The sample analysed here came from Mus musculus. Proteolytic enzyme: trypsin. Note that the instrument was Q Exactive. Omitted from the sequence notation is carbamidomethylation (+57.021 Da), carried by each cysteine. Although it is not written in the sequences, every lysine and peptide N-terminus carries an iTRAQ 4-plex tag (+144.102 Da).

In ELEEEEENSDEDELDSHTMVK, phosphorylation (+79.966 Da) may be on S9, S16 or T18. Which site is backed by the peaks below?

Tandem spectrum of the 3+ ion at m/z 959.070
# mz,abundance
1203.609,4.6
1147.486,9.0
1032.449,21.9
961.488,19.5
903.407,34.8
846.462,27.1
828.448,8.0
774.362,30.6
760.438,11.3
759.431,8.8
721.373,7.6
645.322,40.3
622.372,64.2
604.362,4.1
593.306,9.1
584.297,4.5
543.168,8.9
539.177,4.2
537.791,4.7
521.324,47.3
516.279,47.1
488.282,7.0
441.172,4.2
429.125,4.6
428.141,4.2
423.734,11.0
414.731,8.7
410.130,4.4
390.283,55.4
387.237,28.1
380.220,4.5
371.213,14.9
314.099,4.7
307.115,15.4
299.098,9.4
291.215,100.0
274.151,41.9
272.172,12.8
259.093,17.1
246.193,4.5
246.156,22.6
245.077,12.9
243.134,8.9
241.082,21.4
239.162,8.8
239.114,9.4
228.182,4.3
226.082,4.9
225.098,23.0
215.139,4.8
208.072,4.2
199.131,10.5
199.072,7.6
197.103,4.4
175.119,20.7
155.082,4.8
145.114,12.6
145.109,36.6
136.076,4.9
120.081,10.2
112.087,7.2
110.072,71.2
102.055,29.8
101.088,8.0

The assignment to S9 agrees with y6++ at 423.734, y6 at 846.462 and y7 at 961.488, while the assignment to S16 does not. Ion evidence (y4 at 622.372, y6 at 846.462 and y7 at 961.488) fits S9, not T18. The site is S9, that is, ELEEEEENS(ph)DEDELDSHTMVK.

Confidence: 99%
Identified fragments:
291.215 y1
390.283 y2
521.324 y3
622.372 y4
759.431 y5
380.220 y5++
846.462 y6
423.734 y6++
961.488 y7
537.791 y8++
1203.609 y9
274.151 b1
387.237 b2
516.279 b3
645.322 b4
774.362 b5
903.407 b6
1032.449 b7
604.362 y4-H2O
371.213 y5-H2O++
828.448 y6-H2O
414.731 y6-H2O++
593.306 y9-H2O++
246.156 a1
488.282 a3
197.103 int. SH-CO
215.139 int. LE-CO
225.098 int. SH
239.114 int. HT
241.082 int. EE-H2O
243.134 int. LE
245.077 int. DE
259.093 int. EE
441.172 int. DSHT
102.055 E immonium
110.072 H immonium
145.109 cleaved tag